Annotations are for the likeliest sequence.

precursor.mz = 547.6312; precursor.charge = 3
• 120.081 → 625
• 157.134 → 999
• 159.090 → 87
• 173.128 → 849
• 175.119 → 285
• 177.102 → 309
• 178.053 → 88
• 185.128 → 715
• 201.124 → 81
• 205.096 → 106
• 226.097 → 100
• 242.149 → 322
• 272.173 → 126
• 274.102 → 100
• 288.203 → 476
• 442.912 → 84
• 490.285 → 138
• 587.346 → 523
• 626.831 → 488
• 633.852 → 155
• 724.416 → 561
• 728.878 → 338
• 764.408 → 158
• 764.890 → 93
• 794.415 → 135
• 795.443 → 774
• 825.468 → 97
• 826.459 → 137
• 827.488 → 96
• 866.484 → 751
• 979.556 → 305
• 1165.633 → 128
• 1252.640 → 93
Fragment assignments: 175.119 = y1; 288.203 = y2; 587.346 = y5; 724.416 = y6; 795.443 = y7; 866.484 = y8; 979.556 = y9; 490.285 = y9^2; 1165.633 = y11; 1252.640 = y12; 626.831 = y12^2; 728.878 = y14^2; 764.408 = y15^2; 185.128 = b2; 242.149 = b3; 157.134 = a2; 177.102 = internal GF-28; 205.096 = internal GF; 274.102 = internal SGE; 120.081 = immonium F
Putative peptide: LAGFSGELAAHGIELR - 0.99
Mods: none
Elemental formula: C73H117N21O22
Theoretical neutral mass: 1639.8682 Da
Matched intensity: 79%
Cleavages seen: 12 of 15
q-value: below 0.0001
From protein: LacI family transcriptional regulator (RAM_35590, A0A9R0P3N1)
Protein positions: 207-222
Observed mass: 1639.872 Da
Stretches of unproven order: G6-E7, G12-E14

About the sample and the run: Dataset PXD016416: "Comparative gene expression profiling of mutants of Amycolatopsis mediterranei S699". Source species: Amycolatopsis mediterranei S699. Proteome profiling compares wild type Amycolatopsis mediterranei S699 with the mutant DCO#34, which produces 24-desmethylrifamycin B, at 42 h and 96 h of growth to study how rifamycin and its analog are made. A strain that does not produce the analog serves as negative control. Recorded for this sample: material: cells. Protein digestion was performed with trypsin. Acquired on Q Exactive.